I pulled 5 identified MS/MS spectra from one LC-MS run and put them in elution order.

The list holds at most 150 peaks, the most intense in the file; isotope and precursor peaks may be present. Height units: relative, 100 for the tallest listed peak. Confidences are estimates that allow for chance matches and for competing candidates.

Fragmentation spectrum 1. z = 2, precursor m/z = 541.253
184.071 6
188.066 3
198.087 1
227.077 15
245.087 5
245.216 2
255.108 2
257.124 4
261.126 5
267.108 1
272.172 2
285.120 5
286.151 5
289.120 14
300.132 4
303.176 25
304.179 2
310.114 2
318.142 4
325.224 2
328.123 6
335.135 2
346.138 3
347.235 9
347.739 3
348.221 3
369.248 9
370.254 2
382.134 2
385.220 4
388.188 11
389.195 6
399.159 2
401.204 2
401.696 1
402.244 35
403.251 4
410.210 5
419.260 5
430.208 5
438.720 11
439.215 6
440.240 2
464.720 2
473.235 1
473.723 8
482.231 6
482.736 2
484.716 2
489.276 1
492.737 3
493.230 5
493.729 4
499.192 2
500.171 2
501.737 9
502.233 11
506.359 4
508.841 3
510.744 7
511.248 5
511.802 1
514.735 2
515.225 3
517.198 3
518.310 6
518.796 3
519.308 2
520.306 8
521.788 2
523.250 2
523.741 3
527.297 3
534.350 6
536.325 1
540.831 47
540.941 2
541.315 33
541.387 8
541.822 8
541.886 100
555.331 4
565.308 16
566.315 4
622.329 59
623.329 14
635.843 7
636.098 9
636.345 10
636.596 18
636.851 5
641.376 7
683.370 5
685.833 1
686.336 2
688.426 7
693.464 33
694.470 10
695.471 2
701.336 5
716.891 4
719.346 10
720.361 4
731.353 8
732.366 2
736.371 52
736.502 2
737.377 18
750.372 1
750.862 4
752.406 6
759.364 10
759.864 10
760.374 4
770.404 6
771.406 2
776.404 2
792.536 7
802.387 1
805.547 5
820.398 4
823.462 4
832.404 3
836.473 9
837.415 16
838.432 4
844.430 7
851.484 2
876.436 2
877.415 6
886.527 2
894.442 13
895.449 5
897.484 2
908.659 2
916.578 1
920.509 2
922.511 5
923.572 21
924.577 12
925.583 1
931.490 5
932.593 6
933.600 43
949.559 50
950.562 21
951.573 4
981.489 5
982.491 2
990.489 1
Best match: [Carbamyl]-GSGTNGYVQR, 0.99
Calculated monoisotopic mass: 1080.4948 Da
Protein: Serine/arginine repetitive matrix protein 2 (SRRM2, Q9UQ35)
Residues: 12-21
Peaks accounted for:
b2	188.07
b3-H2O	227.08
b3	245.09
y2-NH3	286.15
y2	303.18
y2 M+1	304.18
a4	318.14
b4-H2O	328.12
internal NGY	335.14
b4	346.14
y3-NH3	385.22
y3	402.24
y3 M+1	403.25
y7-H2O 2+	410.21
y8-H2O 2+	438.72
y8-NH3 2+	439.22
y9-H2O 2+	482.23
y9-H2O 2+ M+1	482.74
b6-H2O	499.19
b6-NH3	500.17
b6	517.20
y4	565.31
y4 M+1	566.32
y5	622.33
y5 M+1	623.33
y6-NH3	719.35
y6	736.37
y6 M+1	737.38
y7-NH3	820.40
y7	837.42
y8-H2O	876.44
y8-NH3	877.42
y8	894.44
y8 M+1	895.45

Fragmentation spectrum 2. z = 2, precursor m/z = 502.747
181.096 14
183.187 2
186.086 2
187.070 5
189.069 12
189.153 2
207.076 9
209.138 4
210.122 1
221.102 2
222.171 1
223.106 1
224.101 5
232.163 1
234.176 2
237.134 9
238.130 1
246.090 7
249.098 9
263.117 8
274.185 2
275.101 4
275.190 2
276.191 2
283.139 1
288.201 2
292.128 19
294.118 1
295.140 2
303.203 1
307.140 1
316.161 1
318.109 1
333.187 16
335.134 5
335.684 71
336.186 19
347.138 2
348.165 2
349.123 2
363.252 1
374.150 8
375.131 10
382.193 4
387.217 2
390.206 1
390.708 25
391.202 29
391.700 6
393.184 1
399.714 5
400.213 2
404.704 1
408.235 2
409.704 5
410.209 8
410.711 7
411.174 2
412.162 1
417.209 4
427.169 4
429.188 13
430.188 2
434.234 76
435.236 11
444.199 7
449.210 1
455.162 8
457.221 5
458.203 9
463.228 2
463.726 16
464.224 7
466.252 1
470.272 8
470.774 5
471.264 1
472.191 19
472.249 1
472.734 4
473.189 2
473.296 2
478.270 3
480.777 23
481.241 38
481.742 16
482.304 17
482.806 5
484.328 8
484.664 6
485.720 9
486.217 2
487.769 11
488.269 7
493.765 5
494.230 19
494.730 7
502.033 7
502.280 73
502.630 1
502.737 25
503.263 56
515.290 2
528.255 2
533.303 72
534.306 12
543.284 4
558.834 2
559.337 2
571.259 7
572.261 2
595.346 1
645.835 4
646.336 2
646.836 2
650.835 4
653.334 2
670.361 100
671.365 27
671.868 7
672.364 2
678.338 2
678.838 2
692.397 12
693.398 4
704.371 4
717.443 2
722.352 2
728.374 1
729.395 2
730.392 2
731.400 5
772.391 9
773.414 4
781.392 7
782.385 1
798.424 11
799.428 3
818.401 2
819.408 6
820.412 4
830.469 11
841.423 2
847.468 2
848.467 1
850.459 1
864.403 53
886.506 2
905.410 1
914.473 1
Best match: [Carbamyl]-YQHVTGTR, 0.98
Calculated monoisotopic mass: 1003.4835 Da
Protein: Mitochondrial intermediate peptidase (MIPEP, Q99797)
Residues: 510-517
Peaks accounted for:
b1	207.08
internal HV-CO	209.14
internal HV	237.13
a2	307.14
y3-NH3	316.16
b2-NH3	318.11
y3	333.19
b2	335.13
y6 2+	335.68
y6 2+ M+1	336.19
y7-H2O 2+	390.71
y7-NH3 2+	391.20
y7-NH3 2+ M+1	391.70
y7 2+	399.71
y7 2+ M+1	400.21
y4-NH3	417.21
y4	434.23
y4 M+1	435.24
a3	444.20
b3-NH3	455.16
b3	472.19
p-NH3 2+	494.23
p-NH3 2+ M+1	494.73
y5-H2O	515.29
y5	533.30
y5 M+1	534.31
b4	571.26
b4 M+1	572.26
y6-NH3	653.33
y6	670.36
y6 M+1	671.37
y6 M+2	672.36
y7-NH3	781.39
y7	798.42
y7 M+1	799.43

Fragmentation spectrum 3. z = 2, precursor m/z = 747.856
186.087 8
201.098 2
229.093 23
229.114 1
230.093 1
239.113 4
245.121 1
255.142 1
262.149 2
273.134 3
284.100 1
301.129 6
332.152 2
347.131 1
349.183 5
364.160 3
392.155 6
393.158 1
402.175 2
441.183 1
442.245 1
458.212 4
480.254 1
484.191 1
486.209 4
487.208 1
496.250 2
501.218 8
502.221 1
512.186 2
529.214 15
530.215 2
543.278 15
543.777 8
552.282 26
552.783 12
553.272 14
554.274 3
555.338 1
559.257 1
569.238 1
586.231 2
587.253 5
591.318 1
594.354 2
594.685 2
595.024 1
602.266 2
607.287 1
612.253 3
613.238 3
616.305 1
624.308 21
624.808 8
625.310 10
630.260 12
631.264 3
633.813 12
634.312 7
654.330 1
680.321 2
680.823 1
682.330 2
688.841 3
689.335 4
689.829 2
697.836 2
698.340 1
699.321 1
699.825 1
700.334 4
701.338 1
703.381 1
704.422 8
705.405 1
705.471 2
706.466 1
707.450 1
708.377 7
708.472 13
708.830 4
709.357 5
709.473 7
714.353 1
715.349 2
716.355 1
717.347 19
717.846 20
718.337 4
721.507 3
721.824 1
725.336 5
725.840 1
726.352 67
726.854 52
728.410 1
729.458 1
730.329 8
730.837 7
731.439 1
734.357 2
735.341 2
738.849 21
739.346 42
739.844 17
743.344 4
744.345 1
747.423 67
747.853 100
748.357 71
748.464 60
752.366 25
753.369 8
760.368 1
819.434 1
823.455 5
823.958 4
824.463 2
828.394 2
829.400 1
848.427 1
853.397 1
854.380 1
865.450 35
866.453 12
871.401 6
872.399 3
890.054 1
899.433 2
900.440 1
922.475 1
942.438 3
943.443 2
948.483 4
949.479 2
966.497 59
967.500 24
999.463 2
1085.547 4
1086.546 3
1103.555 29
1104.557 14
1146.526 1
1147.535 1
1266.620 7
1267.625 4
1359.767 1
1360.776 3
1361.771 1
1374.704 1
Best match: [Carbamyl]-GQYHTLQAGFSSR, 0.99
Calculated monoisotopic mass: 1493.7011 Da
Protein: Plakophilin-3 (PKP3, Q9Y446)
Residues: 82-94
Peaks accounted for:
a2	201.10
b2	229.09
internal HT	239.11
y2-NH3	245.12
y2	262.15
internal YH-CO	273.13
internal YH	301.13
y3-NH3	332.15
y3	349.18
a3	364.16
b3	392.16
b3 M+1	393.16
internal YHT	402.18
internal HTLQ	480.25
y4	496.25
a4	501.22
a4 M+1	502.22
b4-NH3	512.19
b4	529.21
b4 M+1	530.22
y10-H2O 2+	543.28
y10-H2O 2+ M+1	543.78
y10 2+	552.28
y10 2+ M+1	552.78
y5	553.27
y5 M+1	554.27
a5	602.27
y6-NH3	607.29
b5-H2O	612.25
b5-NH3	613.24
y6	624.31
y6 M+1	625.31
b5	630.26
b5 M+1	631.26
y11 2+	633.81
y11 2+ M+1	634.31
y12-H2O 2+	688.84
y12-NH3 2+	689.34
y12 2+	697.84
y12 2+ M+1	698.34
a6	715.35
a6 M+1	716.36
b6-H2O	725.34
y7-H2O	734.36
y7-NH3	735.34
p-H2O 2+	738.85
p-NH3 2+	739.35
p-NH3 2+ M+1	739.84
b6	743.34
b6 M+1	744.35
p 2+	747.85
p 2+ M+1	748.36
y7	752.37
y7 M+1	753.37
y8-NH3	848.43
b7-H2O	853.40
b7-NH3	854.38
y8	865.45
y8 M+1	866.45
b7	871.40
b7 M+1	872.40
b8	942.44
b8 M+1	943.44
y9-H2O	948.48
y9-H2O M+1	949.48
y9	966.50
y9 M+1	967.50
b9	999.46
y10-H2O	1085.55
y10-H2O M+1	1086.55
y10	1103.56
y10 M+1	1104.56
b10	1146.53
b10 M+1	1147.54
y11	1266.62
y11 M+1	1267.63

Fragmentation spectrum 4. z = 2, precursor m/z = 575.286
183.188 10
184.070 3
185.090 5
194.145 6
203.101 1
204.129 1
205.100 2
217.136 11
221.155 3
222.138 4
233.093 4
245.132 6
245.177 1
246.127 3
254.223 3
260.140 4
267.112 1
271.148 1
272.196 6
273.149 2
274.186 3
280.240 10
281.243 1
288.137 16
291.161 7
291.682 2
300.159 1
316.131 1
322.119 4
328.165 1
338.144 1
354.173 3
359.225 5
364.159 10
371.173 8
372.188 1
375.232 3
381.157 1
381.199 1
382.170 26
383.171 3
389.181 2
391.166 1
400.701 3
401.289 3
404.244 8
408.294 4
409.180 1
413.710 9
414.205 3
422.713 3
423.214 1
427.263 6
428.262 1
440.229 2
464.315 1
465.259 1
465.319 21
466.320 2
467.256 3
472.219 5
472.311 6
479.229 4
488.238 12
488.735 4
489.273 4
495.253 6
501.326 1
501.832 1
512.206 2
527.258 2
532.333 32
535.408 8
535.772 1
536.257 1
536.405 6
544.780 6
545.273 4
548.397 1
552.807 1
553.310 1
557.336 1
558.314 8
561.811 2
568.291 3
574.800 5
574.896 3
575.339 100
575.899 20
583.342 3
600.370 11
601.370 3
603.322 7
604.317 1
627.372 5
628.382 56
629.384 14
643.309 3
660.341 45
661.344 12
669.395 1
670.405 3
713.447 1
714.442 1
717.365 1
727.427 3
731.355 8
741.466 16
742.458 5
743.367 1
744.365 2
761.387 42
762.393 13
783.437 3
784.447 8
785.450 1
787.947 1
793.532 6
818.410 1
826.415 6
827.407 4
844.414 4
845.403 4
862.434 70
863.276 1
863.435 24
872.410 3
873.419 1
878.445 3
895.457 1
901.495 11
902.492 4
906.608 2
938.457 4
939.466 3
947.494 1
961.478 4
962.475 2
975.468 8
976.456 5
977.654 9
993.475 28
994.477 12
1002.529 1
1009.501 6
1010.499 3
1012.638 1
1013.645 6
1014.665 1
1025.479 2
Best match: [Carbamyl]-LMTTGNNTVR, 0.99
Calculated monoisotopic mass: 1148.5608 Da
Protein: Ubiquitin-conjugating enzyme E2 Z (UBE2Z, Q9H832)
Residues: 167-176
Peaks accounted for:
a2	260.14
y2	274.19
b2	288.14
b3-H2O	371.17
y7-H2O 2+	372.19
y3	375.23
y7 2+	381.20
b3	389.18
internal MTTG	391.17
y8-H2O 2+	422.71
y8-H2O 2+ M+1	423.21
b4-H2O	472.22
y9-H2O 2+	488.24
y9-H2O 2+ M+1	488.74
y4	489.27
y5	603.32
y6-NH3	643.31
y6	660.34
y6 M+1	661.34
y7-NH3	744.37
y7	761.39
y7 M+1	762.39
y8-NH3	845.40
y8	862.43
y8 M+1	863.44
y9-NH3	976.46
y9	993.48
y9 M+1	994.48

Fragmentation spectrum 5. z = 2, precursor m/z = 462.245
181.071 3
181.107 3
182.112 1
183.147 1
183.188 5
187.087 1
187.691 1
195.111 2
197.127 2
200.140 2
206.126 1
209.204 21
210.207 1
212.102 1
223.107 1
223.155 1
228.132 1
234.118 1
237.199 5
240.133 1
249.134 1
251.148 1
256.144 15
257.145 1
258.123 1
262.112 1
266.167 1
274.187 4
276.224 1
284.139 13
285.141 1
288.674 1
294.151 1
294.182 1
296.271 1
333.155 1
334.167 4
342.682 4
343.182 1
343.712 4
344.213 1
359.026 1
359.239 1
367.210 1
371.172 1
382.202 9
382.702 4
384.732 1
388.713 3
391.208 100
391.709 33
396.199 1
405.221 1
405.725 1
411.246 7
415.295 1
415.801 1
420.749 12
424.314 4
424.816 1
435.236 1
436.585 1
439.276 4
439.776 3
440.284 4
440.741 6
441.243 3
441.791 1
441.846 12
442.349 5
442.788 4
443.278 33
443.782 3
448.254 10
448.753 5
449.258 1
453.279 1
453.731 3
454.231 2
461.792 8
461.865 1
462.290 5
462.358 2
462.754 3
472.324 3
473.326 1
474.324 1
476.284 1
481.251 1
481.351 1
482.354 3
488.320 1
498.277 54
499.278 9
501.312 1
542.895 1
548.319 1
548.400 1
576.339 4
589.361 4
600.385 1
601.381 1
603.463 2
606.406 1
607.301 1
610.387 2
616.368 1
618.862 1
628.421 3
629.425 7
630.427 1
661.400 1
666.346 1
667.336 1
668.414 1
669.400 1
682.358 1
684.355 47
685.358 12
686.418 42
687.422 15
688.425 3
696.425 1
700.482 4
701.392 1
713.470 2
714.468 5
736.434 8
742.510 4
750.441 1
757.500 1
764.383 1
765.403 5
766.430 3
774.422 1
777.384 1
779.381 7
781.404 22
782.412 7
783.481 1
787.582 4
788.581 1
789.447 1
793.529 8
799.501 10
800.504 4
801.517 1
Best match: [Carbamyl]-VPWSHVR, 0.99
Calculated monoisotopic mass: 922.4773 Da
Protein: Probable aminopeptidase NPEPL1 (NPEPL1, Q8NDH3)
Residues: 34-40
Peaks accounted for:
b2	240.13
internal PW-CO	256.14
internal PW-CO M+1	257.15
y2	274.19
internal PW	284.14
internal PW M+1	285.14
y5-NH3 2+	334.17
y5 2+	342.68
y5 2+ M+1	343.18
internal PWS	371.17
y6-H2O 2+	382.20
y6-H2O 2+ M+1	382.70
y6 2+	391.21
y6 2+ M+1	391.71
y3	411.25
p-NH3 2+	453.73
p-NH3 2+ M+1	454.23
y4-NH3	481.25
y4	498.28
y4 M+1	499.28
internal PWSHV	607.30
y5-H2O	666.35
y5-NH3	667.34
y5	684.36
y5 M+1	685.36
y6-NH3	764.38
y6	781.40
y6 M+1	782.41

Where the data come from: Species: Homo sapiens. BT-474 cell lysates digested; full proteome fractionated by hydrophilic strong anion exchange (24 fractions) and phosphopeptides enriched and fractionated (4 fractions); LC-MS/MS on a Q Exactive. Sample details: strain: BT-474; material: cultured breast cancer cells; extract: full proteome, hydrophilic strong anion exchange fractionation; fraction: 2. The sample was digested using trypsin. Precursors were fragmented using HCD.